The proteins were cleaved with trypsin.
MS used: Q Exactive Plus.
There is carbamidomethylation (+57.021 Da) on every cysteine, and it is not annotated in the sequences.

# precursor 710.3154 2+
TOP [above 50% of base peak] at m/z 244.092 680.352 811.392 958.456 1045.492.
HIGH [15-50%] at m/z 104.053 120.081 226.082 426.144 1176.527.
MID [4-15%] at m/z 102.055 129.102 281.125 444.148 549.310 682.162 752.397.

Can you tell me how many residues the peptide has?
11 amino acid residues.

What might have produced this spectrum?
ENMSFMMNLFR
Chance of being right: 99%
Other contenders: none found

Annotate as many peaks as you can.
102.055 is a1, 104.053 is imm M, 120.081 is imm F, 226.082 is b2-H2O, 244.092 is b2, 444.148 is b4-H2O, 549.310 is y4, 680.352 is y5, 811.392 is y6, 958.456 is y7, 1045.492 is y8, 1176.527 is y9

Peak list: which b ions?
b2.

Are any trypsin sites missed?
Zero missed sites.

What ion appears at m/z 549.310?
Ion: y4. m/z: 549.310. Corresponds to the last 4 residues (NLFR), charge 1+.